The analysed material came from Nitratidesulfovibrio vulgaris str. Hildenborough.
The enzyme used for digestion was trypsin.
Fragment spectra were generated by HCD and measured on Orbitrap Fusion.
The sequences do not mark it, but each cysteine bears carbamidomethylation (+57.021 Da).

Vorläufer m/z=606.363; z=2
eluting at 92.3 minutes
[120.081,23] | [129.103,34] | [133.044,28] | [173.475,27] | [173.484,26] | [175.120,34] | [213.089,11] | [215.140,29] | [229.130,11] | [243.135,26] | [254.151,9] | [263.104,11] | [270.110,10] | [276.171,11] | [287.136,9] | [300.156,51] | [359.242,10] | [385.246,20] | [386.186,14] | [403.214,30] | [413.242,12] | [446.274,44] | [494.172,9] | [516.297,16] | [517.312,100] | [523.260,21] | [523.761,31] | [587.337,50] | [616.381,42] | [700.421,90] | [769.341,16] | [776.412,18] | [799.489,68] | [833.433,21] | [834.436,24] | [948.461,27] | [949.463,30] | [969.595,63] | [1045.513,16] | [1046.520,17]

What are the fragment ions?
700.421 -> y6+, 799.489 -> y7+, 969.595 -> y9+, 300.156 -> b3+, 587.337 -> y5+, 175.120 -> y1+, 403.214 -> y3+, 215.140 -> a2+, 243.135 -> b2+, 385.246 -> a4+, 516.297 -> y4+, 386.186 -> y3-NH3+, 413.242 -> b4+

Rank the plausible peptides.
LEGLVLAIPMR 99%

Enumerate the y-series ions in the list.
y1, y3, y4, y5, y6, y7 and y9.

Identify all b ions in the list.
b2, b3 and b4.

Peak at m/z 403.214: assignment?
The signal at m/z 403.214 corresponds to y3+, namely the last 3 residues (PMR), charge 1+.

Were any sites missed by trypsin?
Zero missed sites.